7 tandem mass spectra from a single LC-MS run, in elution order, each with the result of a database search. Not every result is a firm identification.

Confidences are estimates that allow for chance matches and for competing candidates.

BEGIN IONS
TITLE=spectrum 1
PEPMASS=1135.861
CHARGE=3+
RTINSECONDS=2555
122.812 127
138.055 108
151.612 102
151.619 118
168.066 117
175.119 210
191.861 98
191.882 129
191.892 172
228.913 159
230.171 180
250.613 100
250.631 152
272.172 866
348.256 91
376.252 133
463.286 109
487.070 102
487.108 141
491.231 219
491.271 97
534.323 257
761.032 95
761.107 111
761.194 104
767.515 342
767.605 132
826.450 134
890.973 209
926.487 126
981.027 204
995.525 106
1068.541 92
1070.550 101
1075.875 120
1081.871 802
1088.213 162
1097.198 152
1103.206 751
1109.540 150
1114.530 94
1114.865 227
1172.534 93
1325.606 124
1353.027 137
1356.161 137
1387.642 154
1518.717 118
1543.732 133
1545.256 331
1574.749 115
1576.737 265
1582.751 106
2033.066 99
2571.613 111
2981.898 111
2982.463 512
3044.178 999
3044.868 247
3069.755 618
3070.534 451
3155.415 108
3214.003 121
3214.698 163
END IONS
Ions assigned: y1 at 175.12 | y2 at 272.17 | b1 at 376.25 | b2 at 463.29 | b3 at 534.32 | b11^2 at 826.45 | b12^2 at 890.97 | b13^2 at 926.49 | b15^2 at 1068.54 | y11-H3PO4 at 1172.53 | y23-H3PO4^2 at 1387.64 | b24-H3PO4^2 at 1518.72 | a1 at 348.26 | precursor-H3PO4^3 at 1103.21 | precursor-CH4SO^3 at 1114.53 | precursor-CH4SO^3 13C at 1114.87
Sequences that fit: {"[TMTpro]-ASAPGSSQNK[TMTpro]DEAHM[Oxidation]ASSAEEAWS[Phospho]PR": "70%", "[TMTpro]-ASAPGSSQNK[TMTpro]DEAHM[Oxidation]ASS[Phospho]AEEAWSPR": "10%", "[TMTpro]-ASAPGSSQNK[TMTpro]DEAHM[Oxidation]AS[Phospho]SAEEAWSPR": "10%"}
The fragments leave the site open.
Measured neutral mass: 3404.561 Da

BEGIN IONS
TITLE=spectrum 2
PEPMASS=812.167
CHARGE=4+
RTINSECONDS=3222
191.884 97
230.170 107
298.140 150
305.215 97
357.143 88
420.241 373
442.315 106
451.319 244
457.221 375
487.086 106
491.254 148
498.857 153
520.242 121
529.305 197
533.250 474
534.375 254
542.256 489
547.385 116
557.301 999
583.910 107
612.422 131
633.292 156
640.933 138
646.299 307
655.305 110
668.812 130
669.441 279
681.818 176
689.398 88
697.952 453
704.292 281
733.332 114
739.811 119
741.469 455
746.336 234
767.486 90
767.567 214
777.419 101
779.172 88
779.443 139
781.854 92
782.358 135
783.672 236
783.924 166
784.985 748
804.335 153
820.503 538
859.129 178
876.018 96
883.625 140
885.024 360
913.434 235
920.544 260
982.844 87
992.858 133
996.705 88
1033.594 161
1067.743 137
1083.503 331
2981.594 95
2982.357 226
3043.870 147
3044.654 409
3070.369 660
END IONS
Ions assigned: y1 at 451.32 | y2 at 883.63 | y2^2 at 442.32 | y3 at 996.71 | y3^2 at 498.86 | y4 at 1067.74 | y4^2 at 534.38 | y5^2 at 583.91 | y6^2 at 612.42 | y7^2 at 640.93 | y8^2 at 669.44 | y9^2 at 697.95 | y10^2 at 741.47 | y11^2 at 784.99 | y12^2 at 820.50 | y13^2 at 885.02 | y14^2 at 920.54 | y16^2 at 1033.59 | y16^3 at 689.40 | y13-H2O^2 at 876.02 | PEA internal at 298.14 | PGSD internal at 357.14 | intact tag at 305.22
Sequences that fit: {"[TMTpro]-NHPGSDTS[Phospho]PEAEASSGGGGVALK[TMTpro]K[TMTpro]": "60%", "[TMTpro]-NHPGS[Phospho]DTSPEAEASSGGGGVALK[TMTpro]K[TMTpro]": "25%", "[TMTpro]-NHPGSDT[Phospho]SPEAEASSGGGGVALK[TMTpro]K[TMTpro]": "10%"}
The fragments leave the site open.
Measured neutral mass: 3244.639 Da

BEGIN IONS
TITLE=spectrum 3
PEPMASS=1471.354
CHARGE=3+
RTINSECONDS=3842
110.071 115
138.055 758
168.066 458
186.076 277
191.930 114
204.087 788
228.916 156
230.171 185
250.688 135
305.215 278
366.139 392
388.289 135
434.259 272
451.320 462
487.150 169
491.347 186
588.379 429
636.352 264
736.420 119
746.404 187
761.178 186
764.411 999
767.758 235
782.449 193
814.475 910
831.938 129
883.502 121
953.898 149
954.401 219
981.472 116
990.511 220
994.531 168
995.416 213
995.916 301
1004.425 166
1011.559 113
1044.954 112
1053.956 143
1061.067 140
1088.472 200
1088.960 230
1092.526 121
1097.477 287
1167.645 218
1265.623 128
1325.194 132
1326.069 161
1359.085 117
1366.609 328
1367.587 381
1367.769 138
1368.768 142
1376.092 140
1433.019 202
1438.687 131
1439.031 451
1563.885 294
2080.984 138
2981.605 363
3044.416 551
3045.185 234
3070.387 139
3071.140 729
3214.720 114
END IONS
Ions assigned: y1 at 451.32 | y2 at 588.38 | y4 at 814.48 | y5 at 981.47 | y8 at 1265.62 | b1 at 434.26 | b3 at 636.35 | b4 at 764.41 | b6 at 990.51 | b9 at 1366.61 | b14^2 at 953.90 | b15^2 at 1004.43 | b16^2 at 1053.96 | b17^2 at 1097.48 | b23^2 at 1376.09 | y5-H3PO4 at 883.50 | y6-H3PO4 at 1011.56 | y8-H3PO4 at 1167.65 | y10-H3PO4 at 1367.77 | y12-H3PO4 at 1563.89 | y12-H3PO4^2 at 782.45 | y18-H3PO4^2 at 1061.07 | b4-H2O at 746.40 | b15-H2O^2 at 995.42 | b15-NH3^2 at 995.92 | b16-H2O^2 at 1044.95 | b17-H2O^2 at 1088.47 | b17-NH3^2 at 1088.96 | b23-NH3^2 at 1367.59 | a4 at 736.42 | precursor-H3PO4^3 at 1438.69 | Imm-H at 110.07 | intact tag at 305.22 | b14^2 13C at 954.40 | y10-H3PO4 13C at 1368.77 | precursor-H3PO4^3 13C at 1439.03
Sequences that fit: {"[TMTpro]-ETTQPETC[Carbamidomethyl]DGHGC[Carbamidomethyl]ETVSPSNSATPVSLGVQS[Phospho]PEHK[TMTpro]": "99%"}
Mods: a TMTpro tag on the N-terminus, carbamidomethylation on C8, carbamidomethylation on C13, phosphorylation on S31 and a TMTpro tag on K35 | Molecular formula: C167[13C]14H290N47[15N]4O70PS2 | Calculated monoisotopic mass: 4411.0231 Da | Measured neutral mass: 4411.040 Da | Order not shown by the fragments: P5-E6, T7-D9, G10-E14, P18-T23, P24-L27, G28-Q30, P32-E33

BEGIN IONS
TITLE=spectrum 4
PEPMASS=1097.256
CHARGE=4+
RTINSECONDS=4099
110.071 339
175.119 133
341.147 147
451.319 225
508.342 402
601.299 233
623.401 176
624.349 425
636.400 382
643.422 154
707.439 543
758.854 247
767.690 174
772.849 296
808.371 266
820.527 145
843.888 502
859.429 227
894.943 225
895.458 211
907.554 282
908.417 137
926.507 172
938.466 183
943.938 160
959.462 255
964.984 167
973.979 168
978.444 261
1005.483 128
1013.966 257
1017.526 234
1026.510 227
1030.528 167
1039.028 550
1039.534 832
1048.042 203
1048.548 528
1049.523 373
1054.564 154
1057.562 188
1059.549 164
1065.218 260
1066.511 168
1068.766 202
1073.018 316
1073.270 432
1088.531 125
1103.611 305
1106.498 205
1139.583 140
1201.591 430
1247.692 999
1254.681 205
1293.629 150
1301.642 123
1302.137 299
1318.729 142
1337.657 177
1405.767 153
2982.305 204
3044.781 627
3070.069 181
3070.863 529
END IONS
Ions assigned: y1 at 175.12 | y5 at 623.40 | y8 at 926.51 | y9 at 1054.56 | y11 at 1254.68 | y19^2 at 1039.03 | b6 at 1005.48 | b11^2 at 772.85 | b12^2 at 808.37 | b13^2 at 843.89 | y25-H3PO4^2 at 1301.64 | b19-H3PO4^2 at 1106.50 | Imm-H at 110.07 | y19^2 13C at 1039.53 | y25-H3PO4^2 13C at 1302.14
Sequences that fit: {"[TMTpro]-SDYATYSNSNHAAPSSNAS[Phospho]PPEGFASHSLQTSDVVIHR": "60%", "[TMTpro]-SDYATYSNSNHAAPSS[Phospho]NASPPEGFASHSLQTSDVVIHR": "20%", "[TMTpro]-SDYATYSNSNHAAPS[Phospho]SNASPPEGFASHSLQTSDVVIHR": "10%"}
The fragments leave the site open.
Measured neutral mass: 4384.995 Da

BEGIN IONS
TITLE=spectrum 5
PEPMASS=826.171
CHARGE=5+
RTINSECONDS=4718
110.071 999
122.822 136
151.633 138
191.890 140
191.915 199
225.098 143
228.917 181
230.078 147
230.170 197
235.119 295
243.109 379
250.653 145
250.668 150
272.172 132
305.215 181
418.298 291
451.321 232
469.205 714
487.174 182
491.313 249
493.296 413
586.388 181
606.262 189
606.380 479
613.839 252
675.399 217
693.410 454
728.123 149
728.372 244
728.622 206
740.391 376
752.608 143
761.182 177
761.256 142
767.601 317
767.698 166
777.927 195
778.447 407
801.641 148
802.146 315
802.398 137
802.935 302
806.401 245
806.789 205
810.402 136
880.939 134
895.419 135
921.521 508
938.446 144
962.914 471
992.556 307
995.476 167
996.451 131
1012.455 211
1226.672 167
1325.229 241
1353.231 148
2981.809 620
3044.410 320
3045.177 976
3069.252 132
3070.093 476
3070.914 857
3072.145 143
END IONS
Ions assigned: y2 at 243.11 | y4 at 469.21 | y5 at 606.26 | b2 at 493.30 | b3 at 606.38 | b4 at 693.41 | b6 at 921.52 | b7 at 992.56 | b9 at 1226.67 | b9^2 at 613.84 | b15^2 at 938.45 | y2-H2O at 225.10 | b4-H2O at 675.40 | b12-H3PO4^2 at 740.39 | Imm-H at 110.07 | intact tag at 305.22
Sequences that fit: {"[TMTpro]-TSLSLDAPHPSS[Phospho]PNSDNVGQLHIM[Oxidation]DYNETHPEHS": "70%", "[TMTpro]-TSLSLDAPHPS[Phospho]SPNSDNVGQLHIM[Oxidation]DYNETHPEHS": "20%"}
The fragments leave the site open.
Measured neutral mass: 4125.819 Da

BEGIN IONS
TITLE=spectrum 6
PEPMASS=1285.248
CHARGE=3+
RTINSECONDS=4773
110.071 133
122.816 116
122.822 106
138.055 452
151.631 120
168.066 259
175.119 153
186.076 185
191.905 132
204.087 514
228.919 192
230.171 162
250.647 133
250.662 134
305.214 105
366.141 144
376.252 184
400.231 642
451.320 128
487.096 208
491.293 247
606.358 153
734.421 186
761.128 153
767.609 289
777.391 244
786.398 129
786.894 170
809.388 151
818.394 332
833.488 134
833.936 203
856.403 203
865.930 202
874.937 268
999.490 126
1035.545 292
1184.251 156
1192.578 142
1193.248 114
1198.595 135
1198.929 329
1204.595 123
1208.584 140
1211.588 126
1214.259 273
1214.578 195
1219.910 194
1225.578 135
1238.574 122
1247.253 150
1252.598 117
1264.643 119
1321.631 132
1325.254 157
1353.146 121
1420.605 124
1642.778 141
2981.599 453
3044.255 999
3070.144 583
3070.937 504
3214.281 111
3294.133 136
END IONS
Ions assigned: y1 at 175.12 | y3 at 400.23 | b1 at 376.25 | b3 at 606.36 | b4 at 734.42 | b5 at 833.49 | b7 at 1035.55 | b9 at 1264.64 | b12^2 at 818.39 | b13^2 at 874.94 | y13-H3PO4 at 1321.63 | y16-H3PO4 at 1642.78 | b12-H2O^2 at 809.39 | b13-H2O^2 at 865.93 | Imm-H at 110.07 | intact tag at 305.21
Sequences that fit: {"[TMTpro]-AMVQVSDQTM[Oxidation]HSIPTS[Phospho]PSHGSAAAYQGFS[Phospho]PQR": "50%", "[TMTpro]-AMVQVSDQTM[Oxidation]HS[Phospho]IPTSPSHGSAAAYQGFS[Phospho]PQR": "10%", "[TMTpro]-AMVQVSDQTM[Oxidation]HSIPTS[Phospho]PSHGS[Phospho]AAAYQGFSPQR": "10%"}
The fragments leave the site open.
Measured neutral mass: 3852.722 Da

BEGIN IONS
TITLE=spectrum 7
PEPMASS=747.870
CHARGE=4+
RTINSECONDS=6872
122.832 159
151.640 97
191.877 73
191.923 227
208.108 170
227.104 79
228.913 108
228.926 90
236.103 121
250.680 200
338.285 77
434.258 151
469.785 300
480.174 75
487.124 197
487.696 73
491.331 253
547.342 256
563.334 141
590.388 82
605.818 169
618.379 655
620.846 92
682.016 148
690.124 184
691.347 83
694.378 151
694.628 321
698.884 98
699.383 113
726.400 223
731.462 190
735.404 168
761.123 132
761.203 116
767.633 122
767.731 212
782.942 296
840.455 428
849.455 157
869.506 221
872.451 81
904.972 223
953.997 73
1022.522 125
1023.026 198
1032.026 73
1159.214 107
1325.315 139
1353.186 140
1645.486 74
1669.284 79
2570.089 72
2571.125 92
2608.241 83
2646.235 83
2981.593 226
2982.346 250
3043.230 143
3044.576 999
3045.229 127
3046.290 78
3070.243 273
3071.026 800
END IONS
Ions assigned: y6^2 at 563.33 | y7^2 at 620.85 | b1 at 434.26 | b2 at 547.34 | b3 at 618.38 | b4 at 731.46 | y9-H3PO4^2 at 726.40 | y10-H3PO4^2 at 782.94 | y11-H3PO4^2 at 840.46 | y12-H3PO4^2 at 904.97 | a3 at 590.39
Sequences that fit: {"[TMTpro]-ELALSS[Phospho]PEDLT[Phospho]QDFEELK[TMTpro]R": "75%", "[TMTpro]-ELALS[Phospho]SPEDLT[Phospho]QDFEELK[TMTpro]R": "15%", "[TMTpro]-ELALS[Phospho]S[Phospho]PEDLTQDFEELK[TMTpro]R": "10%"}
The fragments leave the site open.
Measured neutral mass: 2987.451 Da

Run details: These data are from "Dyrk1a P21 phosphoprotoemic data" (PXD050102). Derived from Mus musculus. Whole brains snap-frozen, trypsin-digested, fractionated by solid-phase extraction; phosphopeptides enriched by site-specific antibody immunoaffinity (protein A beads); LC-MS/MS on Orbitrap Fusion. Digestion protease: trypsin. Setup: Orbitrap Fusion, HCD.